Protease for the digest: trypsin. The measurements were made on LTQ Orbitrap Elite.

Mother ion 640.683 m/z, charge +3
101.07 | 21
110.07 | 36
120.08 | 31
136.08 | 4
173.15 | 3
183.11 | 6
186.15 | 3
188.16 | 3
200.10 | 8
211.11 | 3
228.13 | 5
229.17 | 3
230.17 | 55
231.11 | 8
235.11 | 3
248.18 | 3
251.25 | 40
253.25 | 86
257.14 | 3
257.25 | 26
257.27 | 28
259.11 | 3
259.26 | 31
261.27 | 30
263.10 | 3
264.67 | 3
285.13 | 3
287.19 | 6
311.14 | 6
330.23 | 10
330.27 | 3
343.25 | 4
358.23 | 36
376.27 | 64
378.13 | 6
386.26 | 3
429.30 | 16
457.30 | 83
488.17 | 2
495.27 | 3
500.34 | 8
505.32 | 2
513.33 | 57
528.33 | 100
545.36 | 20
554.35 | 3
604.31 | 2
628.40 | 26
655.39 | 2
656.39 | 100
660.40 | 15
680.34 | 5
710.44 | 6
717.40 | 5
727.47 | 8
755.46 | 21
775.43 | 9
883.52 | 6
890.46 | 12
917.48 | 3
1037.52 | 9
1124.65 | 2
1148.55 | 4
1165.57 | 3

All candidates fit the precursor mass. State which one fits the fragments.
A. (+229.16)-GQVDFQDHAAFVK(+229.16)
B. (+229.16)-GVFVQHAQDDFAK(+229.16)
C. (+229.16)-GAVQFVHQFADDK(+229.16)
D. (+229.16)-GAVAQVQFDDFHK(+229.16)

Answer: D ((+229.16)-GAVAQVQFDDFHK(+229.16)). In terms of matched b and y ions, the counts are 2 for A, 3 for B, 4 for C and 14 for D.

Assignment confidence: very high, 99%
Fragment ions: [(101.07, "imm(Q)"), (110.07, "imm(H)"), (120.08, "imm(F)"), (200.10, "int. AQ"), (228.13, "int. QV"), (230.17, "tag ion"), (235.11, "int. FD-CO"), (257.14, "int. FH-CO"), (263.10, "int. FD"), (285.13, "int. FH"), (287.19, "b1"), (330.23, "a2"), (358.23, "b2"), (376.27, "y1"), (378.13, "int. FDD"), (429.30, "a3"), (457.30, "b3"), (500.34, "a4"), (513.33, "y2"), (528.33, "b4"), (628.40, "a5"), (656.39, "b5"), (660.40, "y3"), (727.47, "a6"), (755.46, "b6"), (775.43, "y4"), (883.52, "b7"), (890.46, "y5"), (1037.52, "y6"), (1148.55, "y7-NH3"), (1165.57, "y7")]